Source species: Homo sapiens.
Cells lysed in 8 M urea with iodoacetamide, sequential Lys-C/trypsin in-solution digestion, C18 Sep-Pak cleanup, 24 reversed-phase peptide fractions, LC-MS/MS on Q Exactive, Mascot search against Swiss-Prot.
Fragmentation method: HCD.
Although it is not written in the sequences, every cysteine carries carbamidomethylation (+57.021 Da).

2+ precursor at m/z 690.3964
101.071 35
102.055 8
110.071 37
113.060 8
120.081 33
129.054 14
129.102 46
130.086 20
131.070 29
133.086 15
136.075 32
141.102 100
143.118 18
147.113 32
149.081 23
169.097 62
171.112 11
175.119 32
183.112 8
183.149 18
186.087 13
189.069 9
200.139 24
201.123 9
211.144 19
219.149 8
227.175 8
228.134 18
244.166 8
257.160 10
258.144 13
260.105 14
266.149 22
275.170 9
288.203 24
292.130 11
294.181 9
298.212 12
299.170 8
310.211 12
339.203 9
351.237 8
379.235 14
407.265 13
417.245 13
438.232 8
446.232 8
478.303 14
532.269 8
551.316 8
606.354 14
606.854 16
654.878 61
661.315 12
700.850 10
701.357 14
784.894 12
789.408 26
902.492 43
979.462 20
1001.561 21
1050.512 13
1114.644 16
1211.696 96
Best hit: APPLVIKEDELR
Assignment confidence: firm, 99%
Could also be: none in contention
Theoretical neutral mass: 1378.7820 Da; Error: -2.7 ppm; Cleavages seen: 11 of 11; Source protein: Ornithine aminotransferase, mitochondrial (OAT, P04181); Order not fixed by the main ion series: none
Fragment annotation:
m/z 102.06: E immonium
m/z 141.10: a2
m/z 169.10: b2
m/z 175.12: y1
m/z 183.15: int PL-CO
m/z 211.14: int PL
m/z 258.14: int KE
m/z 266.15: b3
m/z 288.20: y2
m/z 310.21: int PLV
m/z 351.24: b7-H2O++
m/z 379.24: b4
m/z 407.27: int PPLV
m/z 417.25: y3
m/z 478.30: b5
m/z 532.27: y4
m/z 606.35: y10++
m/z 606.85: y10++ 13C
m/z 654.88: y11++
m/z 661.32: y5
m/z 789.41: y6
m/z 902.49: y7
m/z 1001.56: y8
m/z 1114.64: y9
m/z 1211.70: y10